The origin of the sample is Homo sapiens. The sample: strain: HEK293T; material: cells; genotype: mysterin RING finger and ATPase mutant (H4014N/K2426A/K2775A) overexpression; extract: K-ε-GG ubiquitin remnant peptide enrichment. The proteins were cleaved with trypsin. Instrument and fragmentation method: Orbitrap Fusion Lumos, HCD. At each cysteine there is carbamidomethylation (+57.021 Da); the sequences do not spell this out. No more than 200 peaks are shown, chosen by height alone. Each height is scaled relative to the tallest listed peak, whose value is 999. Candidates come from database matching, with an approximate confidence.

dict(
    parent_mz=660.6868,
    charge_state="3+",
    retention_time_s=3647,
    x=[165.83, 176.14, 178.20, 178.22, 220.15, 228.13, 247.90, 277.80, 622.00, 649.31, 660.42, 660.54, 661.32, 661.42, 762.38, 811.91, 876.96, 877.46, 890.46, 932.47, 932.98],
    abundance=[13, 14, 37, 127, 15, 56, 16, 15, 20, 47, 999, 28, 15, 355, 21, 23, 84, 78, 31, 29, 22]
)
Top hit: VQLQEHLK(gg)QLSNLCR - 90%
PTMs: a diglycine remnant of ubiquitin on K8; Molecular formula: C83H142N28O26S; Calculated mass: 1979.0371 Da; Precursor error: +0.8 ppm; Matched intensity: 18%; Bonds covered: 4 of 14; Observed mass: 1979.039 Da
Fragment assignments:
ion	m/z
b2	228.13
y5	649.31
y6	762.38
y12-17^2+	811.91
y13^2+	876.96
y13^2+ iso1	877.46
y7	890.46
y14-17^2+	932.47